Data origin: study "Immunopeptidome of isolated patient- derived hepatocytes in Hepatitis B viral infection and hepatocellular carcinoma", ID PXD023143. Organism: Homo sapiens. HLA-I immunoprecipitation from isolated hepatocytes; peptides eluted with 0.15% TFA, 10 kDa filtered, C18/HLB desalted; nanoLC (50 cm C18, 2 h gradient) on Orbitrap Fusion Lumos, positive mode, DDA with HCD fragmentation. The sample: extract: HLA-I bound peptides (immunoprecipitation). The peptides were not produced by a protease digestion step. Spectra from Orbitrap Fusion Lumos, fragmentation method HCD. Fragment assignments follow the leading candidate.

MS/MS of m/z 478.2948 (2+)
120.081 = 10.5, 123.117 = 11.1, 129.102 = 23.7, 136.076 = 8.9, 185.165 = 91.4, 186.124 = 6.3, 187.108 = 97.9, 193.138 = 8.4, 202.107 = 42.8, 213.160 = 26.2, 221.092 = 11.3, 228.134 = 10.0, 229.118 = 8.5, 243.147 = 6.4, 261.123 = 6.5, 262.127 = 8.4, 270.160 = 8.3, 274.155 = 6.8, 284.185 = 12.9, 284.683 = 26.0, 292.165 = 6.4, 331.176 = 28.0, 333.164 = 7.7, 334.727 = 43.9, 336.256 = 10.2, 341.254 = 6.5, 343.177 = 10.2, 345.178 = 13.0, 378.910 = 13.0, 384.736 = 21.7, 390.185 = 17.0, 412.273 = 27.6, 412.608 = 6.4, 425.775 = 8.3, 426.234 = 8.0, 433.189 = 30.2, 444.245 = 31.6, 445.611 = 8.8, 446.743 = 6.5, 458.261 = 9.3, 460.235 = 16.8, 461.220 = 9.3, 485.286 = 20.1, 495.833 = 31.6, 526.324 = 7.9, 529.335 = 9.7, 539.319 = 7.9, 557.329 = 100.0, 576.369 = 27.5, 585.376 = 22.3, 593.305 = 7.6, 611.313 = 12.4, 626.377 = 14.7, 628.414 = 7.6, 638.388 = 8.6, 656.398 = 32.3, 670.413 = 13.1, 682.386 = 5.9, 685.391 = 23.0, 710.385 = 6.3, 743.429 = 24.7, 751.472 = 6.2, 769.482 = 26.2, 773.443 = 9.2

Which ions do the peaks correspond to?
  187.11 y2 +PA
  743.43 y7
  213.16 b2 +VI
  557.33 b5 +TDK
  656.40 b6 +V
  769.48 b7 +I
  539.32 b5-H2O
  270.16 b5-H2O²⁺
  638.39 b6-H2O
  751.47 b7-H2O
  185.17 a2
  529.34 a5
  341.25 int. KVI
  345.18 int. TDK
  444.25 int. TDKV
  458.26 int. ITDK

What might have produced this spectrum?
VITDKVIPA
Assignment confidence: 0.95

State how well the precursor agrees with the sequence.
Calc. m/z 478.2948, error +0.1 ppm.

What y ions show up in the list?
y2 and y7.